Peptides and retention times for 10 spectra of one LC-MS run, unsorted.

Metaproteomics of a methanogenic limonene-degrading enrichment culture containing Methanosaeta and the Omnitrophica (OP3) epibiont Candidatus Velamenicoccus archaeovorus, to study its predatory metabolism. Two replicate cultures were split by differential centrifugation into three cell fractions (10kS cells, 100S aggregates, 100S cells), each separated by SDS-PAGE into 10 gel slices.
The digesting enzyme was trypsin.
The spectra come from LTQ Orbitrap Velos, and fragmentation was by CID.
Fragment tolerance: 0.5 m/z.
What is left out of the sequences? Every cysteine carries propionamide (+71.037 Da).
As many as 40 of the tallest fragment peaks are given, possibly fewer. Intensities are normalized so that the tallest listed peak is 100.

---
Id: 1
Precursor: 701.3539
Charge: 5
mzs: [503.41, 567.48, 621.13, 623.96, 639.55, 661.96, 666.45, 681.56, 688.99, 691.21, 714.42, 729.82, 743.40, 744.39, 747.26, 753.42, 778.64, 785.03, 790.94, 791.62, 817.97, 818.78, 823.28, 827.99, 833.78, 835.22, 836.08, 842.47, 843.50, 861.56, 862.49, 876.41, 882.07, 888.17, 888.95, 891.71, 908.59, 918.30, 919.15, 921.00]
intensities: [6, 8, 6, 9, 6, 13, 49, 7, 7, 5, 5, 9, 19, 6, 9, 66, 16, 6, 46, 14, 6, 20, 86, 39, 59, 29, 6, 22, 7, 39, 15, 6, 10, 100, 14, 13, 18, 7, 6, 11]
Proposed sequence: TLGKEDVVYQLATHILSEEVTHEEMFENLK
How sure: 99%
Ions assigned:
888.17  y22+++
753.42  y19+++ or y12++
833.78  y21+++
790.94  y20+++
861.56  y14++
835.22  b15++
842.47  b8
743.40  b7
778.64  b14++
891.71  b16++
921.00  y23+++
623.96  b11++ or b17+++
567.48  b10++
688.99  y11++
843.50  b8 isotope
817.97  y13++
744.39  b7 isotope
tR = 74.9 min

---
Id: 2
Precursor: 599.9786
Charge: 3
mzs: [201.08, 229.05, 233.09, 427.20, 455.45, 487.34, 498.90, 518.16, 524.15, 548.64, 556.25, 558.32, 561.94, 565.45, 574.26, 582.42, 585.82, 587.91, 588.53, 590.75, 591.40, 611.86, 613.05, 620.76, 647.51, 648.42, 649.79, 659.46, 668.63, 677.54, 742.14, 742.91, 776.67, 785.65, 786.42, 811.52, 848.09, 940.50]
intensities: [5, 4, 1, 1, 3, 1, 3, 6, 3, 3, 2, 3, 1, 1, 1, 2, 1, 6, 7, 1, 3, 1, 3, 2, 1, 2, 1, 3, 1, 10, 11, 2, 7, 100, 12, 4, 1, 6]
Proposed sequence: DLSEEEVSHITAVLQK
How sure: 99%
Ions assigned:
785.65  y14++
742.14  y13++
677.54  y12++
201.08  a2
229.05  b2
524.15  y14+++
613.05  y11++
455.45  y8++
548.64  y10++
558.32  y5
498.90  y9++
659.46  y6
tR = 60.2 min

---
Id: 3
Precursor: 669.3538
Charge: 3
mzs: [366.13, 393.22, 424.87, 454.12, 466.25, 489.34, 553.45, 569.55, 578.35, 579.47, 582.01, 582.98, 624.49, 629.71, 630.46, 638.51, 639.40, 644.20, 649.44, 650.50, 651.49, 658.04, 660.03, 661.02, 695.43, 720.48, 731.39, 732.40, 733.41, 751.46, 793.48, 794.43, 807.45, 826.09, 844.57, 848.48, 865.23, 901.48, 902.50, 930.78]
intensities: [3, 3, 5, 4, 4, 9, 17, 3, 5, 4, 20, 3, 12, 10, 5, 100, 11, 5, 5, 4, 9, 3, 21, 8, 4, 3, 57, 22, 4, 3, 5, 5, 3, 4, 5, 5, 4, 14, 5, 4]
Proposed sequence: AAGRPPVAQEQGIPLQDMK
How sure: 99%
Ions assigned:
638.51  b13++
731.39  y6
732.40  y6 isotope
582.01  b12++
553.45  b11++
901.48  y8
489.34  b10++
848.48  b9
649.44  b7
902.50  y8 isotope
424.87  b9++
844.57  y7
826.09  y15++
393.22  y3
807.45  b16++
720.48  b8
tR = 36.4 min

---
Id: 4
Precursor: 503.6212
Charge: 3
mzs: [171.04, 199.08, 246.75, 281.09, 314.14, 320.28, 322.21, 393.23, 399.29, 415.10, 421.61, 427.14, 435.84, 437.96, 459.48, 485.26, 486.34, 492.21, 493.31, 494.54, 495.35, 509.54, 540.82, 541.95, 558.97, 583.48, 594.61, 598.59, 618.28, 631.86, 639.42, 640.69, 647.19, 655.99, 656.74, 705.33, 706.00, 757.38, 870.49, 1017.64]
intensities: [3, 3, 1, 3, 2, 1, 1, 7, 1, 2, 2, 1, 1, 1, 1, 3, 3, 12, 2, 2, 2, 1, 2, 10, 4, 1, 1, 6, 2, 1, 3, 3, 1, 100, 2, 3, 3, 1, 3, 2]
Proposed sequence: VVDISDKLFVAFR
How sure: 99%
Ions assigned:
655.99  y11++
492.21  y4
541.95  y9++
393.23  y3
598.59  y10++
558.97  b10++
199.08  b2
639.42  y5
705.33  y12++
486.34  a5
171.04  a2
870.49  b8
493.31  y4 isotope
tR = 64.9 min

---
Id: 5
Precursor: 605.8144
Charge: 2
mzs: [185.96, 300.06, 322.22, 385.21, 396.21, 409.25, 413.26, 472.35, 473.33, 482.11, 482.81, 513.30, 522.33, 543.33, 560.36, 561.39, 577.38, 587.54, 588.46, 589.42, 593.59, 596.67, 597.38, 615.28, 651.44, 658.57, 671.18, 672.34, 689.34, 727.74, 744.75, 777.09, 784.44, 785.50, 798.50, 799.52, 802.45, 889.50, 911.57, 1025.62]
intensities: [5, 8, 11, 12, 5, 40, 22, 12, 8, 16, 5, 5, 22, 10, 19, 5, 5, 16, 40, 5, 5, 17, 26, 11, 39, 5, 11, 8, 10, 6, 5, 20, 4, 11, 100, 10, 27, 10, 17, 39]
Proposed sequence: GQNLFEISFR
How sure: 99%
Ions assigned:
798.50  y6
409.25  y3
651.44  y5
1025.62  y8
802.45  b7
522.33  y4
413.26  b4
560.36  b5
911.57  y7
596.67  p-H2O++
385.21  a4
785.50  b7-NH3
322.22  y2
889.50  b8
689.34  b6
543.33  b5-NH3
799.52  y6 isotope
300.06  b3
396.21  b4-NH3
513.30  y8++
577.38  y9++
561.39  b5 isotope
784.44  b7-H2O
tR = 61.1 min

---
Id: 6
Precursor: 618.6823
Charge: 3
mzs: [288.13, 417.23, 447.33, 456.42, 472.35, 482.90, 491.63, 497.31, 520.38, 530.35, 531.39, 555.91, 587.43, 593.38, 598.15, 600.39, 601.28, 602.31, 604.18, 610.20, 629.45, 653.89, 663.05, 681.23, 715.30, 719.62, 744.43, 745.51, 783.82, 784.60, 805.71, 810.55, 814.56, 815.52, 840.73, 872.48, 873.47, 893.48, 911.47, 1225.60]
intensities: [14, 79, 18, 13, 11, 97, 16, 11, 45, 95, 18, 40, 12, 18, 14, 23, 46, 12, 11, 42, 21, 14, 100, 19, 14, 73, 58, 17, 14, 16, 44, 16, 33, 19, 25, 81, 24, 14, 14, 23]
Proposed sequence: LIAQAIAETAGADVLELR
How sure: 99%
Ions assigned:
663.05  b14++
482.90  b10-H2O++
530.35  y4
872.48  y8
417.23  y3
719.62  b15++
744.43  y6
520.38  b11++
555.91  b12++
814.56  y16++
840.73  b17++
873.47  y8 isotope
1225.60  b13
629.45  y5
593.38  b6-NH3
531.39  y4 isotope
447.33  b9-H2O++
745.51  y6 isotope
491.63  b10++
810.55  b8
288.13  y2
653.89  b14-H2O++
893.48  b9-H2O
715.30  y14++
783.82  b16++
911.47  b9
456.42  b9++
587.43  y11++
497.31  b5
472.35  y9++
tR = 74.3 min

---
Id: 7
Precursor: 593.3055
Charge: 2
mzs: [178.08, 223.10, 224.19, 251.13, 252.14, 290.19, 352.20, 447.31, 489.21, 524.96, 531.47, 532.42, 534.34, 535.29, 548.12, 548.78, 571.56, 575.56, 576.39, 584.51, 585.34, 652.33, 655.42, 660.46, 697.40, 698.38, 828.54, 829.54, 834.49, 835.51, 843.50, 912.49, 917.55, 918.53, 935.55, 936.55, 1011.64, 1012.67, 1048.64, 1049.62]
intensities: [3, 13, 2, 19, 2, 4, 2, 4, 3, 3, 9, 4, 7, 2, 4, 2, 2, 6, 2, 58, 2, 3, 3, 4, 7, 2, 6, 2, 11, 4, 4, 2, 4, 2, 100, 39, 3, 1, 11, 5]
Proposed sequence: HITCEGTVVR
How sure: 99%
Ions assigned:
935.55  y8
584.51  p-H2O++
936.55  y8 isotope
251.13  b2
223.10  a2
834.49  y7
1048.64  y9
531.47  y5
1049.62  y9 isotope
660.46  y6
835.51  y7 isotope
917.55  y8-H2O
532.42  y5 isotope
655.42  b5
1011.64  b9
524.96  y9++
352.20  b3
912.49  b8
1012.67  b9 isotope
tR = 17.4 min

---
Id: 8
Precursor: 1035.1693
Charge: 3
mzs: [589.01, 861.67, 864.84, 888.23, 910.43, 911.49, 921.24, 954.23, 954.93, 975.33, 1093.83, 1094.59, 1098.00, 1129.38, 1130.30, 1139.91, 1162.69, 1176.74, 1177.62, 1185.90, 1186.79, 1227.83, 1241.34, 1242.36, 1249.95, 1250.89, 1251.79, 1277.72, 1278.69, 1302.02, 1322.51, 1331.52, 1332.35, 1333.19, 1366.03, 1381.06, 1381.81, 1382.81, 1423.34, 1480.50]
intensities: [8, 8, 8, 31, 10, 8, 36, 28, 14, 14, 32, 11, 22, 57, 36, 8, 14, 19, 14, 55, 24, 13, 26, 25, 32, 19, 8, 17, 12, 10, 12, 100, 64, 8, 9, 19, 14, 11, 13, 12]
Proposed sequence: EDVVYQLATHILSEEVTHEEMFENLK
How sure: 99%
Ions assigned:
1331.52  y22++
1129.38  y19++
1185.90  y20++
921.24  y23+++
1249.95  y21++
1093.83  y18++
888.23  y22+++
1098.00  b19++
1381.06  y23++
1176.74  y20-H2O++ or y9
1277.72  y10
1227.83  b21++
1278.69  y10 isotope
910.43  y7
1366.03  b23++
861.67  y14++
589.01  y9++
864.84  b15++
tR = 75.3 min

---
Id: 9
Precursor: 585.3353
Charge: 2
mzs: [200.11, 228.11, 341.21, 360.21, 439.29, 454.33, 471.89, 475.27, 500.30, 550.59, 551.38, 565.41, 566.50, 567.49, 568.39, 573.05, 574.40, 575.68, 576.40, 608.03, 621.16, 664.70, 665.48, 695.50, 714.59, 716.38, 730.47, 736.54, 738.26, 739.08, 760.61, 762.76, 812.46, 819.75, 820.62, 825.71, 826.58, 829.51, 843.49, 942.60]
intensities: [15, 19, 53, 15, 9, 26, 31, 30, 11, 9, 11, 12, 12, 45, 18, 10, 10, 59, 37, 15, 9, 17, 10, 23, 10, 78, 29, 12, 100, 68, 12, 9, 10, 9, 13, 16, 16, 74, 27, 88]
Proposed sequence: GIGVLFQNPPK
How sure: 90%
Ions assigned:
942.60  y8
829.51  b8
341.21  y3
576.40  p-H2O++
471.89  y8++
730.47  y6
843.49  y7
228.11  b3
200.11  a3
500.30  y9++
812.46  b8-NH3
tR = 47.4 min

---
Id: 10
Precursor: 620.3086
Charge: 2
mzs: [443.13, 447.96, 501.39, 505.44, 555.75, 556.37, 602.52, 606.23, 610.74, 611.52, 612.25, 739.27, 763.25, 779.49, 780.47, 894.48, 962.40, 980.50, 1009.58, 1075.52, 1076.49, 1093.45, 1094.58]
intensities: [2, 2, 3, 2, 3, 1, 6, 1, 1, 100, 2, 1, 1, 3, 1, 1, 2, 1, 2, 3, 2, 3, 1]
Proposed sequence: ETDDYDKIIK
How sure: 99%
Ions assigned:
611.52  p-H2O++
501.39  y4
1075.52  b9-H2O
1093.45  b9
779.49  y6
555.75  y9++
447.96  y7++
505.44  y8++
962.40  b8-H2O
443.13  b4-H2O
780.47  y6 isotope
1094.58  b9 isotope
606.23  b5-H2O
739.27  b6
tR = 30.8 min